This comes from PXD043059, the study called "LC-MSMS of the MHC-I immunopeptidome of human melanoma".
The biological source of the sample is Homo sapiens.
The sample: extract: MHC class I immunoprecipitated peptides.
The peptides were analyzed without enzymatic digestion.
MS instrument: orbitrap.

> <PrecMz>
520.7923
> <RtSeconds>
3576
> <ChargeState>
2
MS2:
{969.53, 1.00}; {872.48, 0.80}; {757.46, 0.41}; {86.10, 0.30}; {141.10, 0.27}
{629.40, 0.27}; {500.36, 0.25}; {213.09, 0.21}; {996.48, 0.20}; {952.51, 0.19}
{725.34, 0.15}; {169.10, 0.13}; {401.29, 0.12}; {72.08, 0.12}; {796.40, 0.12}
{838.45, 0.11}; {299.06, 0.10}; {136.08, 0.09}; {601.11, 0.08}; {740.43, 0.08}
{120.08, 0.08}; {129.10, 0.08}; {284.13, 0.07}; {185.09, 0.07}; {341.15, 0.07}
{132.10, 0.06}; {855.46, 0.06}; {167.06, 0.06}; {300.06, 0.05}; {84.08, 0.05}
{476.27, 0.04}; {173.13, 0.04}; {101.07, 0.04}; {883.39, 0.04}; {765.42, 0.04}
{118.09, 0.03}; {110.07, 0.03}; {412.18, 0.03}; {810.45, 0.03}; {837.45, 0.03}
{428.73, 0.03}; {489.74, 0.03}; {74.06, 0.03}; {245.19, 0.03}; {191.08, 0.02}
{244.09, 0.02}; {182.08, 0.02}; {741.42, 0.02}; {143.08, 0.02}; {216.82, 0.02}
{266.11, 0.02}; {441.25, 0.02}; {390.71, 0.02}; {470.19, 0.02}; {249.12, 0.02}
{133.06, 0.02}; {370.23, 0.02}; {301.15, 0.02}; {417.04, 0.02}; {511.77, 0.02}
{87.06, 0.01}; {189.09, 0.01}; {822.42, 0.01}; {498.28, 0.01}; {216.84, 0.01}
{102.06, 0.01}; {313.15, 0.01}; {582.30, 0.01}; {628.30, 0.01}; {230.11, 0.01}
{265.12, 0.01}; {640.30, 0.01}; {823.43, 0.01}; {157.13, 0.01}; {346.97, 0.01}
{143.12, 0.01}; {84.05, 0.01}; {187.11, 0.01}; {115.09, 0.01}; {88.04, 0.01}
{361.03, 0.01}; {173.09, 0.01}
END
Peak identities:
ion	m/z
y1	132.10
y2	245.19
y3	401.29
y4	500.36
y5	629.40
y6	757.46
y7	872.48
y8	969.53
b2	169.10
b3	284.13
b4	412.18
b6	640.30
b7	796.40
y6-NH3	740.43
y6-H2O(2+)	370.23
y7-NH3	855.46
y8-NH3	952.51
y8-H2O(2+)	476.27
b3-H2O	266.11
a2	141.10
internal PD-CO	185.09
internal PD	213.09
internal DQ	244.09
internal PDQ	341.15
internal PDQE	470.19
immonium V	72.08
immonium E-H2O	84.05
immonium L/I	86.10
immonium D	88.04
immonium Q	101.07
immonium E	102.06
Possible peptides:
1. APDQEVRIL (99%)
Molecular formula: C45H77N13O15 | Intensity explained: 73% | Bonds covered: 8 of 8 | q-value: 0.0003 | Organism: Homo sapiens | Stretches of unproven order: none